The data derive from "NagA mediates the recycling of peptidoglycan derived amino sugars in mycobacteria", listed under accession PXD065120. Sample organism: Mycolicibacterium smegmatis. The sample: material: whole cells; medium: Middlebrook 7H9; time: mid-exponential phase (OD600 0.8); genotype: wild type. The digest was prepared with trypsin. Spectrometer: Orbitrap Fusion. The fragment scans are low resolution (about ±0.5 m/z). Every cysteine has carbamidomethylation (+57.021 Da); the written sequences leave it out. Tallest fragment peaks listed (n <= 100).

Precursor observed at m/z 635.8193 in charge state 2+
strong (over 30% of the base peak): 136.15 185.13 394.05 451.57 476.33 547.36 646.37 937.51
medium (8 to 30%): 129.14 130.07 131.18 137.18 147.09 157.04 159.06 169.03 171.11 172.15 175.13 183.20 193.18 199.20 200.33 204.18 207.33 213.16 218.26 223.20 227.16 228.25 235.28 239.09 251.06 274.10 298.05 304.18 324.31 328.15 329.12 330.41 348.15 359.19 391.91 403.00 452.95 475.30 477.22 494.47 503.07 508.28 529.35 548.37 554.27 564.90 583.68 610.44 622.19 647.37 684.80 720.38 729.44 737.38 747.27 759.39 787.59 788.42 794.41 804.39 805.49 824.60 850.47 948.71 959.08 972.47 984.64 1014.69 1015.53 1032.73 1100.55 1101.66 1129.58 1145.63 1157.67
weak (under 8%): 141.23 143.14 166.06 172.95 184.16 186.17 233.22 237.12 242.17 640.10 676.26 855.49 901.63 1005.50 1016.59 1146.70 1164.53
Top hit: LGYSIDFEQAK (99%)
Precursor error: -0.1 ppm | Share of listed intensity explained: 18% | Cleavages seen: 8 of 10 | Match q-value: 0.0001 | Protein match: NAD(P)H dehydrogenase (quinone) (MSMEG_1735, A0QT69) | Location: 70-80 | Protein's organism: Mycolicibacterium smegmatis | Neutral mass: 1269.624 Da | Residues the ladder does not order: D6-F7, E8-Q9
Peak annotations:
147.09	y1 +K
218.26	y2 +A
475.30	y4 +EQ
737.38	y6 +DF
850.47	y7 +I
937.51	y8 +S
1100.55	y9 +Y
1157.67	y10 +G
171.11	b2 +LG
129.14	y1-H2O
720.38	y6-NH3
143.14	a2
136.15	immonium Y